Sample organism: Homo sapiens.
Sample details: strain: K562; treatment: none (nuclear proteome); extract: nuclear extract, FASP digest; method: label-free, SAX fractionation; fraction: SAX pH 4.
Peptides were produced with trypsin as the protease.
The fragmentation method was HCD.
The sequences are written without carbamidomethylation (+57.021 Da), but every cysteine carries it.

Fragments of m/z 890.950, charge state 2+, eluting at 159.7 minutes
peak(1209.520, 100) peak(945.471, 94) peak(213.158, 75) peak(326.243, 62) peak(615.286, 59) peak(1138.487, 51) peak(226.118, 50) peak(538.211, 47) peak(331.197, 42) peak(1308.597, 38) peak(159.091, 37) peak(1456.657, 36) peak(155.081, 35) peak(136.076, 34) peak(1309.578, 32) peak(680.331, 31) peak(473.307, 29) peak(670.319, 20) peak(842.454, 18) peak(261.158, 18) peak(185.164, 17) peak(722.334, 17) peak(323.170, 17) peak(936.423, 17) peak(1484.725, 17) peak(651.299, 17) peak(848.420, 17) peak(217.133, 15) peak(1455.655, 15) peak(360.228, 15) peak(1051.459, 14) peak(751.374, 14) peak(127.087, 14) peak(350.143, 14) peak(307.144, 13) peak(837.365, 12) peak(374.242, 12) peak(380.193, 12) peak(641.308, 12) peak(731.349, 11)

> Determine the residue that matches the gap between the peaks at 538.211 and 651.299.
The residue mass of leucine or isoleucine (L/I) is 113.084, which matches the gap of 113.088.

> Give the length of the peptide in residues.
Length: 16 residues.

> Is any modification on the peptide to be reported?
No.

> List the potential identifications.
VLLFVASDVDALCACK
Estimated probability: 0.99

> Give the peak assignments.
185.164: a2 | 213.158: b2 | 261.158: int LF | 307.144: y2 | 326.243: b3 | 360.228: int LFV | 374.242: int LLF | 473.307: b4 | 538.211: y4 | 651.299: y5 | 722.334: y6 | 837.365: y7 | 936.423: y8 | 1051.459: y9 | 1138.487: y10 | 1209.520: y11 | 1308.597: y12 | 1455.655: y13

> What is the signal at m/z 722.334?
The ion observed at m/z 722.334 is y6. It represents the last 6 residues (ALCACK), charge 1+.